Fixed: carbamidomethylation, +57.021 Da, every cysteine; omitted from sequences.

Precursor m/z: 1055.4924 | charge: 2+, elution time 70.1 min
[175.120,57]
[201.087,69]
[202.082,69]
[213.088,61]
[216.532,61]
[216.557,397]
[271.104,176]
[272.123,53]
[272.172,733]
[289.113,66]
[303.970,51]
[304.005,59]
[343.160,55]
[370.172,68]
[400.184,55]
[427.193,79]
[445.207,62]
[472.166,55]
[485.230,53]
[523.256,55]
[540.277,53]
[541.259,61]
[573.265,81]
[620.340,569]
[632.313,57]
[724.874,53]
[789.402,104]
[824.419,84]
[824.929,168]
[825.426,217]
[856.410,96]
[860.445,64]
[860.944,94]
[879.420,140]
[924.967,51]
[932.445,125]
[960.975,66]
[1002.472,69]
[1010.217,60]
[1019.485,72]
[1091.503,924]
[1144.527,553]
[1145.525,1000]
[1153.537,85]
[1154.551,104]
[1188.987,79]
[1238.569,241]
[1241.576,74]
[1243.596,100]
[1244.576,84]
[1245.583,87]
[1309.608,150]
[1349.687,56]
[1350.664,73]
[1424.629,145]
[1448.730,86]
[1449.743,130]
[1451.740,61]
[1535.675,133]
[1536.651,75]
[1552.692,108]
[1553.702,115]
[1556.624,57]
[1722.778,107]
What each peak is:
620.340  y5
879.420  y8
1091.503  y10
1238.569  y11
1309.608  y12
1424.629  y13
1552.692  y14
202.082  b2
289.113  b3
445.207  b5
1019.485  b10
1535.675  y14-NH3
271.104  b3-H2O
370.172  b4-H2O
427.193  b5-H2O
540.277  b6-H2O
541.259  b6-NH3
472.166  int(PDGSD)
1553.702  y14 13C
Top candidate: SNSVGIQDAFPDGSDPTFQK, 0.99
Calculated monoisotopic mass: 2108.9651 Da
Backbone bonds with an ion: 10 of 19
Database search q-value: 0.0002
From protein: AT-rich interaction domain 1A (ARID1A, A0A3Q1M2B9)
Position in protein: 1185-1204
Organism: Bos taurus
Precursor neutral mass: 2108.970 Da
Order not fixed by the main ion series: S1-N2, V4-G5, P11-D12, G13-D15, P16-K20
Probable co-eluting peptide: AEAAEDLRPEAPVVQAAEAVPDGEEAGSVQR, 3+, precursor 1054.52. Ions: y1 175.120, b2 201.087, b3 272.123, b4 343.160, y9 932.445, y11 1144.527, y12 1243.596, b14 1448.730

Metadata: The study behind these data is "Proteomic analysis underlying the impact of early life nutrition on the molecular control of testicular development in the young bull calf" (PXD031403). Source species: Bos taurus. Conditions of this sample: material: testes parenchyma. Digestion protease: trypsin. Spectra from Q Exactive, fragmentation method HCD.